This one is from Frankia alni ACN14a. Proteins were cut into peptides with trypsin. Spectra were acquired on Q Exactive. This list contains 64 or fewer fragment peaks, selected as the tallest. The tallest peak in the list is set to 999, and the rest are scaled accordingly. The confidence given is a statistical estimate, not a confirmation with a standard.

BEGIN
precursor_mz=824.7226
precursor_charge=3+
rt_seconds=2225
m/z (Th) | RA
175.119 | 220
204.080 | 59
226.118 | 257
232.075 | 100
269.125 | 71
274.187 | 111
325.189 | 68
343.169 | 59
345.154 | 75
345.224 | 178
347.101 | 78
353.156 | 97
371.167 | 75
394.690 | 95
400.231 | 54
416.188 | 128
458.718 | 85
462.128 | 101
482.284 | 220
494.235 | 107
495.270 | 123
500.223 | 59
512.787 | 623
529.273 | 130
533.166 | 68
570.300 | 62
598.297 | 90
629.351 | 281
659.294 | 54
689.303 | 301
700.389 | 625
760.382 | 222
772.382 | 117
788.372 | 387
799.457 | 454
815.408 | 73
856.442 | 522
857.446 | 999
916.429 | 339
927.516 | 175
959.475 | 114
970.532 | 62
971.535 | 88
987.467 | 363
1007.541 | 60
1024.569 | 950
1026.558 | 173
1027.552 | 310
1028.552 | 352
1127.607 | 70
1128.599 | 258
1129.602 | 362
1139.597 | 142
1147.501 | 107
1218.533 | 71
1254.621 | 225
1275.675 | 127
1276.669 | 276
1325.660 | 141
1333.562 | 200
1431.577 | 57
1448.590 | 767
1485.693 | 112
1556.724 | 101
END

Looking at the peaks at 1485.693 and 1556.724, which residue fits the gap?
Between the peaks lies a gap of 71.031, matching alanine (A), for which the residue mass is 71.037.

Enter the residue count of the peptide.
Residue count: 22.

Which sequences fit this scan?
- SRGDLC(+57.02)VQAC(+57.02)ADDPQVAFHAVR (confidence 99%)

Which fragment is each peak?
175.12 (y1); 204.08 (int AC(+57.02)-CO); 226.12 (int PQ); 232.08 (int AC(+57.02)); 274.19 (y2); 325.19 (int PQV); 345.15 (b6++); 345.22 (y3); 347.10 (int C(+57.02)AD); 394.69 (b7++); 400.23 (y7++); 416.19 (b4); 458.72 (b8++); 462.13 (int C(+57.02)ADD); 482.28 (y4); 494.24 (b9++); 512.79 (y9++); 529.27 (b5); 570.30 (y10++); 629.35 (y5); 689.30 (b6); 700.39 (y6); 760.38 (a7); 788.37 (b7); 799.46 (y7); 916.43 (b8); 927.52 (y8); 959.48 (a9); 987.47 (b9); 1007.54 (y9-NH3); 1024.57 (y9); 1139.60 (y10); 1147.50 (b10); 1218.53 (b11); 1254.62 (y11); 1325.66 (y12); 1333.56 (b12); 1448.59 (b13); 1485.69 (y13); 1556.72 (y14)